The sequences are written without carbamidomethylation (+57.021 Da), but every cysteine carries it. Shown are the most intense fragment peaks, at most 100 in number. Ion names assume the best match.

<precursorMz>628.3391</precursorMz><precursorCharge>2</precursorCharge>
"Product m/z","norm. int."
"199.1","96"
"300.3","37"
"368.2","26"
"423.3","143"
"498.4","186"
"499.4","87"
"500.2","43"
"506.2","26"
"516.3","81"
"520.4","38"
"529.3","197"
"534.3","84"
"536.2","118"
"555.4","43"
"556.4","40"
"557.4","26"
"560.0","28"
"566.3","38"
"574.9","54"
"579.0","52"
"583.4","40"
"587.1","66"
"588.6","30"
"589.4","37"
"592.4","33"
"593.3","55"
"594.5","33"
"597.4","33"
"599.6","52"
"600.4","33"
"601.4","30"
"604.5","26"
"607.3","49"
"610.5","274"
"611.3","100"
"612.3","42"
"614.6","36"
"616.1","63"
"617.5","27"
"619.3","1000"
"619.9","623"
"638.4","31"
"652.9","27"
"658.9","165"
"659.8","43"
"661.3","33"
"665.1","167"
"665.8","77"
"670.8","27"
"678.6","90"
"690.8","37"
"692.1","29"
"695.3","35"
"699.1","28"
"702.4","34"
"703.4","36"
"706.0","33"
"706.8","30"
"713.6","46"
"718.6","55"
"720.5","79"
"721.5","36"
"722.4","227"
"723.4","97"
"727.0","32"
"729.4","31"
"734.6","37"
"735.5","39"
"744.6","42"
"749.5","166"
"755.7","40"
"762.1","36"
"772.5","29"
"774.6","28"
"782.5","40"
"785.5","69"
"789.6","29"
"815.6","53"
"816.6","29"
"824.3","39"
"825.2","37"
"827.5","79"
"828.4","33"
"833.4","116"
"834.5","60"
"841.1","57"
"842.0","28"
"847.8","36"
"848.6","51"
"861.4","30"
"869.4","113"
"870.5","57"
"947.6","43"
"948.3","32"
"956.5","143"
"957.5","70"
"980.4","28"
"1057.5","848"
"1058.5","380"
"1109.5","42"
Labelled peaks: 199.1 -> b2, 300.3 -> b3, 423.3 -> y3, 516.3 -> b5-H2O, 529.3 -> y8++, 534.3 -> b5, 536.2 -> y4, 619.3 -> parent-H2O++, 702.4 -> b6-H2O, 722.4 -> y5, 723.4 -> y5 M+1, 833.4 -> b7, 834.5 -> b7 M+1, 869.4 -> y6, 870.5 -> y6 M+1, 956.5 -> y7, 957.5 -> y7 M+1, 980.4 -> b8, 1057.5 -> y8, 1058.5 -> y8 M+1, 1109.5 -> b9
Suggested sequence: VVTSFWIFEK [0.99]
PTMs: none; Monoisotopic mass: 1254.6649 Da; Precursor error: -1.0 ppm; Matched intensity: 46%; Observed mass: 1254.664 Da; Stretches of unproven order: none

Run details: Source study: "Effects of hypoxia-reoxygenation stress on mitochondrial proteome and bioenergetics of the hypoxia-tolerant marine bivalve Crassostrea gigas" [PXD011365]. Origin (species): Magallana gigas. Sample conditions: material: gill mitochondria; extract: phosphoprotein-enriched mitochondrial proteins. Protein cleavage by trypsin. How were the ions fragmented? By CID. Low-resolution MS/MS; allow 0.5 m/z on fragment masses.